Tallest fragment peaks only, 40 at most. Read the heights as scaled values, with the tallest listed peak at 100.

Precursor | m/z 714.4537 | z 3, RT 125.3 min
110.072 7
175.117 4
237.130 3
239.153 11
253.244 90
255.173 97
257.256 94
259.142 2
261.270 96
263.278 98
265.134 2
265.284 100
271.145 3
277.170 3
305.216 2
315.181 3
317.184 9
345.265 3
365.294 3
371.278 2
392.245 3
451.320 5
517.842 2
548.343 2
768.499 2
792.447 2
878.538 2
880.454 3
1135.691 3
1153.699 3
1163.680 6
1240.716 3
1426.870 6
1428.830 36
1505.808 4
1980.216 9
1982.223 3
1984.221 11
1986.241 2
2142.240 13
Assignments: 305.216 -> intact tag; 392.245 -> b1+; 451.320 -> y1+; 517.842 -> b4++; 768.499 -> y4+
Ranked matches:
1. [TMTpro]-SPLK[TMTpro]EPLGFIK[TMTpro] (prob. 0.45)
2. [TMTpro]-K[TMTpro]LREQGSLLGK[TMTpro] (prob. 0.05)

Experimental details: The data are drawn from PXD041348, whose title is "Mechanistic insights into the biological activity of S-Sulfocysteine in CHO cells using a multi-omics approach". The origin of the sample is Cricetulus griseus. Sample details: run type: fraction series; strain: CHO-K1 GS; material: cells; extract: tryptic peptides, high pH reversed-phase fraction; fraction: fraction 4. enzyme=trypsin. For these measurements the instrument was timsTOF Pro.